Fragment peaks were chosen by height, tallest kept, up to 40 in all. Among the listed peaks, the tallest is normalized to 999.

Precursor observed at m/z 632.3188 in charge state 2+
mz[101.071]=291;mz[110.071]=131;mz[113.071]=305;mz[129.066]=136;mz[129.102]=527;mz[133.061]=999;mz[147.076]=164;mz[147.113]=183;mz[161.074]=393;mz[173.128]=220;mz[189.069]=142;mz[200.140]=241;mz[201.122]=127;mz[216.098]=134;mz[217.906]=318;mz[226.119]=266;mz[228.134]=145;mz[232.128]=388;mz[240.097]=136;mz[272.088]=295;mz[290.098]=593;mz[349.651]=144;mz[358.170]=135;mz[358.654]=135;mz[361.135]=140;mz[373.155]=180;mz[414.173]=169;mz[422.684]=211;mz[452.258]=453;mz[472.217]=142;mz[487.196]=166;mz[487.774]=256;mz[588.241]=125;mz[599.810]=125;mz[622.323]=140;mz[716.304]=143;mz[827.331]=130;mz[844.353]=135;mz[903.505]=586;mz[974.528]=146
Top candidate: SSDAPLQRFDK (prob. 90%)
Modifications: none
Formula: C54H86N16O19
Mass error: -2.0 ppm
Intensity explained: 36%
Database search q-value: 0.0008
Neutral mass: 1262.623 Da
Peak annotations:
* 147.113 = y1 +K
* 903.505 = y7
* 452.258 = y7++
* 487.774 = y8++ +A
* 290.098 = b3 +SSD
* 361.135 = b4 +A
* 129.102 = y1-H2O
* 272.088 = b3-H2O
* 147.076 = a2
* 101.071 = imm(Q)

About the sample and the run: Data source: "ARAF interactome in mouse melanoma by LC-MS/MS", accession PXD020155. Biological source: Mus musculus. Sample details: strain: NRAS-mutated mouse melanoma cells; material: cultured melanoma cells; medium: HAM F-12 with 10% fetal bovine serum; extract: anti-ARAF immunoprecipitation, on-bead tryptic digest. Digestion protease: trypsin. Data were collected with HCD fragmentation on Q Exactive HF-X.